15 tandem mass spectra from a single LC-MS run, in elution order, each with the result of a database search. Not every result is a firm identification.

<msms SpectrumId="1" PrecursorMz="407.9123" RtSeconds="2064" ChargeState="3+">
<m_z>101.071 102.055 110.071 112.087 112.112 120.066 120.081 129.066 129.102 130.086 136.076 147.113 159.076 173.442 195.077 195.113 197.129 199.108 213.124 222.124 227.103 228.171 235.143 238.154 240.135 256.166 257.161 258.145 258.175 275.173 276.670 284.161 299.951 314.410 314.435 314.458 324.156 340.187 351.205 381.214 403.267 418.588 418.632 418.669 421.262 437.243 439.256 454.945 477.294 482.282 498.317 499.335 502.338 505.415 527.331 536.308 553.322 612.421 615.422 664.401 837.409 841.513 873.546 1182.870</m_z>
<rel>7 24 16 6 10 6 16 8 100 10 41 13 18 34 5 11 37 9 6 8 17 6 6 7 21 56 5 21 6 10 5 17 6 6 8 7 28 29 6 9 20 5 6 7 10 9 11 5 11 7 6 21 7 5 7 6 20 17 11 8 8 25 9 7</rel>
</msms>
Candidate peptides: {"PELPVKVNPTK": 0.90}
Source protein: Selenoprotein H (SELENOH, Q8IZQ5)
Protein positions: 63-73
Observed mass: 1220.715 Da
Labelled peaks: 102.055 Imm-E; 129.102 y1-H2O; 130.086 y1-NH3; 147.113 y1; 199.108 a2; 227.103 b2; 340.187 b3; 437.243 b4; 498.317 y9^2; 536.308 b5; 664.401 b6

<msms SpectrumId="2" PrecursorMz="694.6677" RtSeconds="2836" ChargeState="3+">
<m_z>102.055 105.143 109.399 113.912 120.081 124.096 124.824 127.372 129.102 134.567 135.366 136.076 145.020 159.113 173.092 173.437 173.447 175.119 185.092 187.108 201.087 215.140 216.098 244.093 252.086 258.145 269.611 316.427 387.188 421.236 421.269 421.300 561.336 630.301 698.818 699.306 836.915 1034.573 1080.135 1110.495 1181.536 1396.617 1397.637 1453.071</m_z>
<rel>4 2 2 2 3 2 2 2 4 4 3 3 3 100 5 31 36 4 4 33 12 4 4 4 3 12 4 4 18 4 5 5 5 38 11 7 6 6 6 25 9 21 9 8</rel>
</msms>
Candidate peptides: no peptide assigned
Observed mass: 2080.981 Da

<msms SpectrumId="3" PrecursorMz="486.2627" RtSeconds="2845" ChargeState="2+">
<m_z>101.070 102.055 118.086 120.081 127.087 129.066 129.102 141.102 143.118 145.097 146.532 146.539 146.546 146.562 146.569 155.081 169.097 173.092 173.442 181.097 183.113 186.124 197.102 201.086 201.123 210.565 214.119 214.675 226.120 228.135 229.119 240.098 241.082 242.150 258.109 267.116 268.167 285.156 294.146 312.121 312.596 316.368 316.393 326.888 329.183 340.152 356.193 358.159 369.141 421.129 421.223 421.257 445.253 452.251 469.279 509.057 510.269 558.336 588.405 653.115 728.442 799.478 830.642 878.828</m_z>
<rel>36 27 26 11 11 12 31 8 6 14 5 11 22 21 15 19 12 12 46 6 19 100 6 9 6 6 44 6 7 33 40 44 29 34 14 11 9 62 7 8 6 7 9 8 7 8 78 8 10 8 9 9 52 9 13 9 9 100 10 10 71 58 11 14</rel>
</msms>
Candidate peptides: {"NVAAIQEQV": 0.85}
Source protein: Hsp70-binding protein 1 (HSPBP1, Q9NZL4)
Protein positions: 175-183
Observed mass: 970.511 Da
Labelled peaks: 101.070 Imm-Q; 102.055 Imm-E; 118.086 y1; 186.124 a2; 214.119 b2; 228.135 y2-H2O; 229.119 y2-NH3; 242.150 internal VAA; 285.156 b3; 356.193 b4; 358.159 y3-NH3; 452.251 b5-NH3; 469.279 b5

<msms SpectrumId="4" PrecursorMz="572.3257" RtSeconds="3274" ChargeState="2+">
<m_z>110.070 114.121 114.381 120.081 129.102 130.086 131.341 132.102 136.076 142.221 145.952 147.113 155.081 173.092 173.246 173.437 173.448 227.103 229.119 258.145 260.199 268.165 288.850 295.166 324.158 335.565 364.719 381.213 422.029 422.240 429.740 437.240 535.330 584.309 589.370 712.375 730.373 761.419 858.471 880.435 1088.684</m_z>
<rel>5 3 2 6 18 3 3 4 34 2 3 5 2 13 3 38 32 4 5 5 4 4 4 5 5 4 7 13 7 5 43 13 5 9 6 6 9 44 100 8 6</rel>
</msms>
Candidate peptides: {"ATIPPEIFQK": 0.98}
Source protein: Arf-GAP with SH3 domain, ANK repeat and PH domain-containing protein 1 (ASAP1, Q9ULH1)
Protein positions: 914-923
Observed mass: 1142.637 Da
Labelled peaks: 120.081 Imm-F; 129.102 y1-H2O; 130.086 y1-NH3; 147.113 y1; 155.081 b2-H2O; 173.092 b2; 227.103 internal PE; 258.145 y2-NH3; 268.165 b3-H2O; 324.158 internal PPE; 381.213 y6^2; 422.240 y3; 429.740 y7^2; 437.240 internal IPPE; 535.330 y4; 584.309 internal PPEIF; 761.419 y6; 858.471 y7

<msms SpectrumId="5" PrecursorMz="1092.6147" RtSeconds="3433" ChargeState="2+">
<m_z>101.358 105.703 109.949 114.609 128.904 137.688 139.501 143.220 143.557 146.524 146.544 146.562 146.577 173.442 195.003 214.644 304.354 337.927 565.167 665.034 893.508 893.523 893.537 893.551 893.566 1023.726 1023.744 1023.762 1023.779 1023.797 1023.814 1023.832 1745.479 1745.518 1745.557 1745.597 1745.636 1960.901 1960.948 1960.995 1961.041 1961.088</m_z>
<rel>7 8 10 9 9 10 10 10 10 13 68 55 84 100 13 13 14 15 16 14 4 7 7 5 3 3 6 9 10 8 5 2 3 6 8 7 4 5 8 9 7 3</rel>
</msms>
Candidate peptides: no peptide assigned
Observed mass: 2183.215 Da

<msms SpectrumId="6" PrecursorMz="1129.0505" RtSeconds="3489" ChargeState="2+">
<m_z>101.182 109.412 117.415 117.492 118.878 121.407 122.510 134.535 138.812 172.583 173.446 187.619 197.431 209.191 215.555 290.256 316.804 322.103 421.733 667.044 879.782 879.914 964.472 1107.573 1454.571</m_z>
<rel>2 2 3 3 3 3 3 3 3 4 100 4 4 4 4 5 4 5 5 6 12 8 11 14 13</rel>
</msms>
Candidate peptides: no peptide assigned
Observed mass: 2256.086 Da

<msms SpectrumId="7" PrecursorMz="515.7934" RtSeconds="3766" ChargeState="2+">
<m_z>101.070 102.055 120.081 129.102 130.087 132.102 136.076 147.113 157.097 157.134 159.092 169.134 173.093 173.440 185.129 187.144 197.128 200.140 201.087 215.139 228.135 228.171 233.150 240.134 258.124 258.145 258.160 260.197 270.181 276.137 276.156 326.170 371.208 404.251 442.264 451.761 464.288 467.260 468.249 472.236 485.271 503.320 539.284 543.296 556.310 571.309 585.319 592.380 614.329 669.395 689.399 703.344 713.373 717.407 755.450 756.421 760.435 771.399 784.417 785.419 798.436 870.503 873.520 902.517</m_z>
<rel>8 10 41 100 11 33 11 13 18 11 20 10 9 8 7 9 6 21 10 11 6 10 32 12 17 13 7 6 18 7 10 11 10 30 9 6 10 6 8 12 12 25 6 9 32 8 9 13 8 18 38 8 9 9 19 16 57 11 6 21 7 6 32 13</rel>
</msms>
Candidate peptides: {"NLKEAIETI": 0.95}
Source protein: Guanine nucleotide-binding protein G(s) subunit alpha isoforms short (GNAS, P63092)
Protein positions: 98-106
Observed mass: 1029.572 Da
Labelled peaks: 102.055 Imm-E; 132.102 y1; 200.140 a2; 215.139 y2-H2O; 228.135 b2; 233.150 y2; 467.260 b4-H2O; 468.249 b4-NH3; 485.271 b4; 539.284 b5-NH3; 556.310 b5; 669.395 b6; 798.436 b7

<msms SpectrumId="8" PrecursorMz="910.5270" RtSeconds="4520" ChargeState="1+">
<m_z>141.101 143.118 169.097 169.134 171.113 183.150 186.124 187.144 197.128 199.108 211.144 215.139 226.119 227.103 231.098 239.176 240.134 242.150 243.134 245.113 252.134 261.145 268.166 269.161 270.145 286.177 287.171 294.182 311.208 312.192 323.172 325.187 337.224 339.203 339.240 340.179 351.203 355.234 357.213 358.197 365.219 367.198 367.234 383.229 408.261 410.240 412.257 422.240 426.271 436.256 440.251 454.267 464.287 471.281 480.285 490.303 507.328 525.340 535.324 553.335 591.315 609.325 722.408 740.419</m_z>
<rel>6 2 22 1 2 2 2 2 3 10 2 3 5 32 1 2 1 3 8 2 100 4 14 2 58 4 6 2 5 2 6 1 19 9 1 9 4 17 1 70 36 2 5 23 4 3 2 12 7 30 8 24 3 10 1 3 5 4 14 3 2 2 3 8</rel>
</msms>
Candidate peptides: {"AVPATLPEL": 0.95}
Source protein: Plectin (PLEC, Q15149)
Protein positions: 1254-1262
Observed mass: 909.520 Da
Labelled peaks: 143.118 a2; 171.113 b2; 243.134 y2-H2O; 252.134 internal PAT-H2O; 261.145 y2; 268.166 b3; 270.145 internal PAT; 286.177 internal ATL; 294.182 internal TLP-H2O; 311.208 a4; 312.192 internal TLP; 339.203 b4; 358.197 y3; 383.229 internal PATL; 412.257 a5; 422.240 b5-H2O; 440.251 b5; 471.281 y4; 480.285 internal PATLP; 525.340 a6; 535.324 b6-H2O; 553.335 b6; 609.325 internal PATLPE; 722.408 y7-H2O; 740.419 y7

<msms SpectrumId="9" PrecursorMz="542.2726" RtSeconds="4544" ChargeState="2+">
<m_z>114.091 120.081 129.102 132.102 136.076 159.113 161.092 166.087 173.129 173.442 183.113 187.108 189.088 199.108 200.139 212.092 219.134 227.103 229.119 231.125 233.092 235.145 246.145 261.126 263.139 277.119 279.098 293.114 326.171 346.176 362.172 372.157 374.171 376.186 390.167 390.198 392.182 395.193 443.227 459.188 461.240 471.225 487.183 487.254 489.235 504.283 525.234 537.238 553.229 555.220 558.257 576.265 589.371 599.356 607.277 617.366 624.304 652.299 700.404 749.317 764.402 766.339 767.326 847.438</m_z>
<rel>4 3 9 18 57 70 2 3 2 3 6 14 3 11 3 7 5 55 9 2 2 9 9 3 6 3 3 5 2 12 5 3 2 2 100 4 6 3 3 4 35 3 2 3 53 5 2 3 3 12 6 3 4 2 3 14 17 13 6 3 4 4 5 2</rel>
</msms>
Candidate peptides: {"SVPEYVYNL": 0.75}
Observed mass: 1082.531 Da
Labelled peaks: 114.091 y1-H2O; 132.102 y1; 136.076 Imm-Y; 159.113 a2; 187.108 b2; 229.119 y2-NH3; 246.145 y2; 326.171 internal VPE; 372.157 internal PEY-H2O; 390.167 internal PEY; 392.182 y3-NH3; 395.193 b4-H2O; 489.235 internal VPEY; 558.257 b5-H2O; 576.265 b5; 652.299 internal PEYVY; 766.339 internal PEYVYN

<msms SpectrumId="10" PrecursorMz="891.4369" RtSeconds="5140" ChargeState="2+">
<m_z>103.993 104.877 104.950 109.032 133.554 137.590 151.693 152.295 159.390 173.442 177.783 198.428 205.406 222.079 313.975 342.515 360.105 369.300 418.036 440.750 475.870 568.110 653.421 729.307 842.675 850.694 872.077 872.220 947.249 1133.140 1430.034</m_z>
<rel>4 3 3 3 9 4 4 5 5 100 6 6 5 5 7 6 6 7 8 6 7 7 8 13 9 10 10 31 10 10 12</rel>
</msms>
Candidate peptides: no peptide assigned
Observed mass: 1780.859 Da

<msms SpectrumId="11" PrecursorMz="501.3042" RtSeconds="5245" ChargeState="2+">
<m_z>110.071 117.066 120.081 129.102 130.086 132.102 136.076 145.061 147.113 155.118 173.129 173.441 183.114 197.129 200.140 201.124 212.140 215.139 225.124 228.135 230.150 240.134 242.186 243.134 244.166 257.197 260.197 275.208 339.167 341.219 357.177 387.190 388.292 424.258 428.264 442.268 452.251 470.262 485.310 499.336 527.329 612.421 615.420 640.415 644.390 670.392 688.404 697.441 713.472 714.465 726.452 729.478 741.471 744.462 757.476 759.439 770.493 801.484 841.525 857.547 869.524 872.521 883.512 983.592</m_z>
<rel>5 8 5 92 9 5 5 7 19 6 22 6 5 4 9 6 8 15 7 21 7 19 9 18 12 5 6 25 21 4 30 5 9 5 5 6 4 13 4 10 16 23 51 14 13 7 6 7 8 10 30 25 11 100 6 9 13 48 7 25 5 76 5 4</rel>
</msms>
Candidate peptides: {"GSIEINIKK": 0.90}
Observed mass: 1000.594 Da
Labelled peaks: 117.066 a2; 129.102 y1-H2O; 130.086 y1-NH3; 145.061 b2; 147.113 y1; 230.150 a3; 240.134 b3-H2O; 257.197 y2-H2O; 275.208 y2; 339.167 internal EIN-H2O; 341.219 internal INI; 357.177 internal EIN; 387.190 b4; 388.292 y3; 470.262 internal IEIN; 485.310 y4-NH3; 615.420 y5; 726.452 y6-H2O; 744.462 y6; 857.547 y7

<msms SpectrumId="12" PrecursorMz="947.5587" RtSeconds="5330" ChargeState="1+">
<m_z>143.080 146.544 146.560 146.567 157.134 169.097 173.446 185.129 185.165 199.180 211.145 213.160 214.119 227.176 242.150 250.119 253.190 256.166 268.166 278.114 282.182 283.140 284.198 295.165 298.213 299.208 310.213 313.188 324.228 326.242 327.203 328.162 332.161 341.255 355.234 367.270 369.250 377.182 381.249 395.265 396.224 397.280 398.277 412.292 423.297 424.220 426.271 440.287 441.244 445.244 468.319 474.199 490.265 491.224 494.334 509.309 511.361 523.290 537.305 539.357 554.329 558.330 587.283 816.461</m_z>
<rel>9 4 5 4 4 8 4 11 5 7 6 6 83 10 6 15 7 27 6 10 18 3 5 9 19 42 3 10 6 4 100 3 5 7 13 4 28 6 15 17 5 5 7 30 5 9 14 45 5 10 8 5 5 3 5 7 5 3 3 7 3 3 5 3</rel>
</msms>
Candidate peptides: {"AAALLVNYI": 0.90}
Source protein: Synaptic vesicle membrane protein VAT-1 homolog (VAT1, Q99536)
Protein positions: 166-174
Observed mass: 946.551 Da
Labelled peaks: 143.080 b2; 214.119 b3; 256.166 internal AAL; 295.165 y2; 298.213 internal ALL; 299.208 a4; 326.242 internal LLV; 327.203 b4; 369.250 internal AALL; 377.182 internal VNY; 397.280 internal ALLV; 412.292 a5; 440.287 b5; 490.265 y4-H2O; 511.361 a6; 539.357 b6; 816.461 b8

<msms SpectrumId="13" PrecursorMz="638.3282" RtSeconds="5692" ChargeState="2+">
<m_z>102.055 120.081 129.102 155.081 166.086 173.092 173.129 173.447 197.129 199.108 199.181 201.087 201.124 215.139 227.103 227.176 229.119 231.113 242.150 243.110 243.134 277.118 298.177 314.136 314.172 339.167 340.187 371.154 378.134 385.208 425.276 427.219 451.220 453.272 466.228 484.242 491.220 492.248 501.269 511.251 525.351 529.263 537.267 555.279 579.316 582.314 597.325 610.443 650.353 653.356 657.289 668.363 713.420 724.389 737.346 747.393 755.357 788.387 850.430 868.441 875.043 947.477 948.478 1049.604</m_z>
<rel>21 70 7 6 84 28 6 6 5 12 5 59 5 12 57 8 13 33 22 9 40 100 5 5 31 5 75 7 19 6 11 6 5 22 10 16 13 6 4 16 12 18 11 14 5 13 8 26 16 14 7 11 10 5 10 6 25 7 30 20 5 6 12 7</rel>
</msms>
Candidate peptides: {"AELAGSPELLEF": 0.98}
Source protein: HCLS1-binding protein 3 (HS1BP3, Q53T59)
Protein positions: 123-134
Observed mass: 1274.642 Da
Labelled peaks: 102.055 Imm-E; 120.081 Imm-F; 166.086 y1; 173.092 a2; 199.108 internal PE-CO; 199.181 internal LL-CO; 201.087 b2; 215.139 internal EL-CO; 227.103 internal PE; 227.176 internal LL; 242.150 internal LAG; 243.134 internal EL; 277.118 y2-H2O; 314.136 internal SPE; 314.172 b3; 340.187 internal PEL; 371.154 internal GSPE; 385.208 b4; 427.219 internal SPEL; 453.272 internal PELL; 501.269 a6; 511.251 b6-H2O; 529.263 b6; 582.314 internal PELLE; 737.346 b8-H2O; 747.393 y6; 755.357 b8; 850.430 b9-H2O; 868.441 b9

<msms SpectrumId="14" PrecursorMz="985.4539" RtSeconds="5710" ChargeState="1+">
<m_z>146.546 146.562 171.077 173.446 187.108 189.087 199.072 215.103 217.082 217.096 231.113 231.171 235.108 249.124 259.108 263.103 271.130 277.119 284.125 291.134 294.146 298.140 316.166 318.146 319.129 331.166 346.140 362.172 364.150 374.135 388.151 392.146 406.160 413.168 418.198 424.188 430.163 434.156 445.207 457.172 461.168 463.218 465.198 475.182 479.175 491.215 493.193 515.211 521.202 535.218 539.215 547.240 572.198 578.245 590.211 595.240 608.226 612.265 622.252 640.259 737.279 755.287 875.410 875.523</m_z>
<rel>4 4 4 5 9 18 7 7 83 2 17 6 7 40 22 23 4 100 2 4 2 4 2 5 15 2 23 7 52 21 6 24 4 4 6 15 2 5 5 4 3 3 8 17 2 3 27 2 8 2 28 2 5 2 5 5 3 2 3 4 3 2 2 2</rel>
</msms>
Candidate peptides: {"SEFEFDVI": 0.85}
Source protein: [F-actin]-monooxygenase MICAL2 (MICAL2, O94851)
Protein positions: 212-219
Observed mass: 984.447 Da
Labelled peaks: 189.087 a2; 217.082 b2; 231.171 y2; 362.172 internal FDV; 364.150 b3; 374.135 internal EFD-H2O; 388.151 internal EFE-H2O; 392.146 internal EFD; 406.160 internal EFE; 424.188 internal FEF; 465.198 a4; 475.182 b4-H2O; 491.215 internal EFDV; 493.193 b4; 539.215 internal FEFD; 612.265 a5; 622.252 b5-H2O; 640.259 b5; 737.279 b6-H2O; 755.287 b6

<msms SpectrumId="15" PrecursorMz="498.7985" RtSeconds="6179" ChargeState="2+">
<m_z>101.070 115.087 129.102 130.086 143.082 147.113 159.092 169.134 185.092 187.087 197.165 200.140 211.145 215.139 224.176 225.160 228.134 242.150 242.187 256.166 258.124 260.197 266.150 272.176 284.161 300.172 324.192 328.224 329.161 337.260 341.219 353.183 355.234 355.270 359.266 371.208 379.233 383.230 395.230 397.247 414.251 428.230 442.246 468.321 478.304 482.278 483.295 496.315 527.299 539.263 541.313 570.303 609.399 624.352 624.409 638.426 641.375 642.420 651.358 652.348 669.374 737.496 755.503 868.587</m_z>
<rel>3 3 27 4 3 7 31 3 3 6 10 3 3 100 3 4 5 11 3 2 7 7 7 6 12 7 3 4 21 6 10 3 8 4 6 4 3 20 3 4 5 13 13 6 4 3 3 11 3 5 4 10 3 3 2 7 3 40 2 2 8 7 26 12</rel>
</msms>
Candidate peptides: {"AAWLQVLPV": 0.95}
Source protein: Transmembrane protein 87A (TMEM87A, Q8NBN3)
Protein positions: 4-12
Observed mass: 995.582 Da
Labelled peaks: 101.070 Imm-Q; 115.087 a2; 143.082 b2; 159.092 Imm-W; 215.139 y2; 328.224 y3; 329.161 b3; 341.219 internal LQV; 371.208 internal AWL; 414.251 a4; 428.230 internal WLQ; 442.246 b4; 527.299 internal WLQV; 570.303 b5; 641.375 a6; 651.358 b6-H2O; 652.348 b6-NH3; 669.374 b6
Another precursor seems to contribute: KLLPSVVLK/2 at m/z 498.85, with 147.113 y1; 242.187 b2; 260.197 y2; 355.270 b3; 359.266 y3; 638.426 b6; 642.420 y6; 737.496 b7; 755.503 y7; 868.587 y8

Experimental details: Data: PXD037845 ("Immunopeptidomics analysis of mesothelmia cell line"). The sample material stems from Homo sapiens. A protease was not used on the sample before the peptides were measured. Source instrument: Orbitrap Fusion.